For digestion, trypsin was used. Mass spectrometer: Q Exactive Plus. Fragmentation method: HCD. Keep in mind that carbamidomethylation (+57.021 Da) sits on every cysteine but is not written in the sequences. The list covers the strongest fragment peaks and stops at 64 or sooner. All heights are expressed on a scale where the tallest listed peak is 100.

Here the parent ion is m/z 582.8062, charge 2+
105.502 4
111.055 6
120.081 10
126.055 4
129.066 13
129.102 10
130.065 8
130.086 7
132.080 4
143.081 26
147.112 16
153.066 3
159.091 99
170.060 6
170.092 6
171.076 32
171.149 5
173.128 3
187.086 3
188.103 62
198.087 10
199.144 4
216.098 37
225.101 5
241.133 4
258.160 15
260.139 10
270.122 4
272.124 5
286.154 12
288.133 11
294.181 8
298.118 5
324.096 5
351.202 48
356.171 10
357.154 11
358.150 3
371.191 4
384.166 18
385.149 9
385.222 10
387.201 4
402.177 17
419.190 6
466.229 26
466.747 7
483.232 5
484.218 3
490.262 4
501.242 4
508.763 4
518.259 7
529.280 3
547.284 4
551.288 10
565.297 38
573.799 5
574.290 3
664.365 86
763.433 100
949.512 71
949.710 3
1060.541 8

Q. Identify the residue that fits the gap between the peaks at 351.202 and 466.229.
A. Spacing 115.027 -> aspartate (D), residue mass 115.027.

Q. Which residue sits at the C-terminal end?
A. K, lysine.

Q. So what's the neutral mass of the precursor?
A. That works out to 1163.598 Da: (m/z − 1.00728) × 2.

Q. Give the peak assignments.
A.
- 147.11: y1 +K
- 294.18: y2 +F
- 351.20: y3 +G
- 466.23: y4 +D
- 565.30: y5 +V
- 664.37: y6 +V
- 763.43: y7 +V
- 949.51: y8 +W
- 216.10: b2 +NT
- 402.18: b3 +W
- 501.24: b4 +V
- 129.10: y1-H2O
- 130.09: y1-NH3
- 547.28: y5-H2O
- 466.75: y8-NH3++
- 198.09: b2-H2O
- 384.17: b3-H2O
- 385.15: b3-NH3
- 483.23: b4-H2O
- 484.22: b4-NH3
- 188.10: a2
- 573.80: parent-H2O++
- 574.29: parent-NH3++
- 171.15: internal VV-CO
- 199.14: internal VV
- 258.16: internal WV-CO
- 260.14: internal TW-CO
- 270.12: internal TW-H2O
- 272.12: internal VDG
- 286.15: internal WV
- 288.13: internal TW
- 371.19: internal VVDG
- 385.22: internal WVV
- 387.20: internal TWV
- 419.19: internal VDGF
- 120.08: imm(F)
- 159.09: imm(W)

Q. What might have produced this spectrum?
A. NTWVVVDGFK
Reliability: 99%

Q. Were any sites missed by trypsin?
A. There are none.

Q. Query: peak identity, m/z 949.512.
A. m/z: 949.512 | Ion: y8 | Description: the last 8 residues (WVVVDGFK), charge 1+

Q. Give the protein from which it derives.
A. Rhodanese domain-containing protein (Mp_6g00590, A0AAF6BM43), residues 345 to 354 (shared; other genes: 1).

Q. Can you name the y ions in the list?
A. y1, y2, y3, y4, y5, y6, y7 and y8.